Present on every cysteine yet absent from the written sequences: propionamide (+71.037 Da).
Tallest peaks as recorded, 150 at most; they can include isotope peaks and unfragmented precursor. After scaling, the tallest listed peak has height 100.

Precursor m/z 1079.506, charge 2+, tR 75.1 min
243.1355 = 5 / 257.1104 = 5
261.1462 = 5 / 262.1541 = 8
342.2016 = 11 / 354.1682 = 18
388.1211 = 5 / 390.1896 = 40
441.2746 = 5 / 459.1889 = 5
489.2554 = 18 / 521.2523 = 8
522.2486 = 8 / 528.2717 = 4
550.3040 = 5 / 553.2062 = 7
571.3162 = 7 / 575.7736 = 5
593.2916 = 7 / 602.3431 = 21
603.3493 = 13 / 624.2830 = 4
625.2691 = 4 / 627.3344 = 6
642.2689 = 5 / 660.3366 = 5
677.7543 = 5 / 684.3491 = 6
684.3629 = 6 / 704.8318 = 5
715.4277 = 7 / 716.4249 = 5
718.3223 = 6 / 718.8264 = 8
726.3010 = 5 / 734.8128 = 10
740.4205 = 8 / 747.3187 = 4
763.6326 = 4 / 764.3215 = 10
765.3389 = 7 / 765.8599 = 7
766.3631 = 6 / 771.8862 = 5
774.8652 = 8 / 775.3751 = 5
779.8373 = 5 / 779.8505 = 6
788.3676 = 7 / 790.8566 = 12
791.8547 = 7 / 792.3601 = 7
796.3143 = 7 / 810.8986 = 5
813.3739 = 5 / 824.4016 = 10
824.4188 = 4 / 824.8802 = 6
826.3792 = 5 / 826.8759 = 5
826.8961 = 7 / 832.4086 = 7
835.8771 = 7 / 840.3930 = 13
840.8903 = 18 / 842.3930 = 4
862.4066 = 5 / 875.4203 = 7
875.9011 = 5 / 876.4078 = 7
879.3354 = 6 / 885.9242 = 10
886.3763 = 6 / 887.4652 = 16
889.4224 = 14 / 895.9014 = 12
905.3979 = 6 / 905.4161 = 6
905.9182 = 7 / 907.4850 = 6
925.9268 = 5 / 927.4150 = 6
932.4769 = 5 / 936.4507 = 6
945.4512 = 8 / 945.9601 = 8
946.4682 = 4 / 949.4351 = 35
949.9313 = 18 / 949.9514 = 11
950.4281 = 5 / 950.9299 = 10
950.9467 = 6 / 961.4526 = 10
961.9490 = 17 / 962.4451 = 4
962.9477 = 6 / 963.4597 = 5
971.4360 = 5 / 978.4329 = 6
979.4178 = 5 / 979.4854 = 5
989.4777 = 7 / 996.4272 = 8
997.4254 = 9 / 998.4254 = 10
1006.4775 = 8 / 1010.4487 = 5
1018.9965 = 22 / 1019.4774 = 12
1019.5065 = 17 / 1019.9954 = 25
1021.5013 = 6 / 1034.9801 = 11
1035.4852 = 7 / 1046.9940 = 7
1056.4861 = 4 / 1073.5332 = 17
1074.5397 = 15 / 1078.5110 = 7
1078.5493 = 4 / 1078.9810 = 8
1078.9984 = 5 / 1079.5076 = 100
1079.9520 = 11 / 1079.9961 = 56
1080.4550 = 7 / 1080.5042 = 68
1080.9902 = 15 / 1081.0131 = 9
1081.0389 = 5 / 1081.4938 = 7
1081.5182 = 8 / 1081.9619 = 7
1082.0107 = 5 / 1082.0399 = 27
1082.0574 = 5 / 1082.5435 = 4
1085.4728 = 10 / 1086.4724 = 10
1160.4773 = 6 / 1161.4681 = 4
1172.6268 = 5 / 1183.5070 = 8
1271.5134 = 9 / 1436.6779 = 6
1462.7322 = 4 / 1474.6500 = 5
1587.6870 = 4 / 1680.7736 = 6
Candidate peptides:
  SVH[+15.9949]CQAGDTVGEGDLLVELE [unlikely, 35%]
Annotated peaks: 1079.5076 [prec 2+] | 390.1896 [y3] | 949.4351 [b18 2+] | 602.3431 [y5] | 489.2554 [y4] | 949.9313 [b18 2+ isotope] | 1073.5332 [y10] | 887.4652 [y8] | 1074.5397 [y10 isotope] | 603.3493 [y5 isotope] | 342.2016 [int DLL] | 1085.4728 [b10] | 1086.4724 [b10 isotope] | 950.9299 [b18 2+ 3rd isotope] | 876.4078 [b17-NH3 2+] | 715.4277 [y6] | 261.1462 [y2] | 826.3792 [b16-H2O 2+] | 441.2746 [int DLLV] | 950.4281 [b18 2+ 2nd isotope] | 716.4249 [y6 isotope] | 642.2689 [b5] | 243.1355 [y2-H2O] | 826.8759 [b16-H2O 2+ isotope] | 875.9011 [b17-H2O 2+] | 1172.6268 [y11]

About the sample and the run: In terms of species, the sample is from Homo sapiens. Sample conditions: material: cerebral cortex; clinical group: chronic traumatic encephalopathy; extract: sarkosyl-insoluble fraction. Digestion enzyme: trypsin. The instrument used was timsTOF Pro.